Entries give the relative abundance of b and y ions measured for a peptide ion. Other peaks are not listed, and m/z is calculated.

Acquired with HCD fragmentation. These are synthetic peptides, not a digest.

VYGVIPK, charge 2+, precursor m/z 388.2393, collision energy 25
147.113 3 y1
244.166 83 y2
263.139 19 b2
320.160 10 b3
338.705 7 y6++
357.250 9 y3
419.229 3 b4
456.318 2 y4
513.340 100 y5
676.403 68 y6

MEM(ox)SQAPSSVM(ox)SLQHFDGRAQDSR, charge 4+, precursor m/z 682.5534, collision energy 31
175.119 8 y1
261.090 24 b2
262.151 100 y2
377.178 2 y3
395.202 34 y7++
396.855 2 y10+++
408.126 18 b3
452.715 2 y8++
477.236 2 y12+++
495.158 4 b4
505.237 2 y4
506.247 4 y13+++
526.249 8 y9++
555.258 5 y14+++
576.274 5 y5
588.281 3 y15+++
594.779 14 y10++
617.292 6 y16+++
623.216 6 b5
646.302 9 y17+++
658.808 14 y11++
678.653 67 y18+++
694.253 12 b6
702.332 21 y19+++
715.350 9 y12++
758.866 29 y13++
789.396 14 y7
832.384 26 y14++
881.918 10 y15++
925.434 13 y16++
968.950 15 y17++
1017.477 30 y18++
1052.995 8 y19++

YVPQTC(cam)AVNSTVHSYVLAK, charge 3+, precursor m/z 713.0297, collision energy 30
147.113 34 y1
218.150 22 y2
263.139 34 b2
331.234 19 y3
409.232 22 y7++
430.302 3 y4
509.290 3 y9++
609.828 12 y11++
659.362 16 y12++
680.398 31 y6
694.880 16 y13++
772.862 34 b14++
774.896 31 y14++
817.457 44 y7
825.419 84 y15++
889.449 22 y16++
916.525 16 y8
937.975 100 y17++
1017.573 6 y9
1104.605 6 y10
1218.648 28 y11
1317.716 3 y12
1388.753 6 y13

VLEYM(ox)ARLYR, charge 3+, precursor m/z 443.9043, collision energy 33
175.119 30 y1
213.160 18 b2
338.182 5 y2
339.706 8 y5++
413.224 5 y6++
451.266 8 y3
494.755 35 y7++
559.277 100 y8++
615.819 60 y9++
879.439 5 b7

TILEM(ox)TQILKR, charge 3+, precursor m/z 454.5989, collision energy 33
175.119 41 y1
215.139 100 b2
303.214 23 y2
379.748 9 y6++
416.298 38 y3
453.266 45 y7++
517.787 47 y8++
529.382 39 y4
574.329 82 y9++
657.441 37 y5
758.488 61 y6
905.524 29 y7
1034.566 9 y8

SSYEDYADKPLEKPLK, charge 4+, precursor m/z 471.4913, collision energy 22
147.113 1 y1
175.071 25 b2
357.250 2 y3
380.233 1 y10+++
412.766 3 y7++
434.587 9 y11+++
472.929 3 y12+++
476.813 5 y8++
515.943 8 y13+++
534.327 5 y9++
569.845 11 y10++
570.298 100 y14+++
582.204 3 b5
599.309 19 y15+++
651.377 5 y11++
708.890 21 y12++
773.412 11 y13++
824.524 2 y7

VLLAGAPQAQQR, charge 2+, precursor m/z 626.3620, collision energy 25
175.119 2 y1
213.160 39 b2
303.178 3 y2
326.244 25 b3
364.196 11 y6++
397.281 10 b4
399.714 2 y7++
428.225 3 y8++
431.236 3 y3
454.302 6 b5
463.744 7 y9++
502.273 3 y4
520.286 31 y10++
525.340 20 b6
576.828 3 y11++
630.332 2 y5
727.385 100 y6
798.422 13 y7
855.443 58 y8
926.480 41 y9
1039.564 23 y10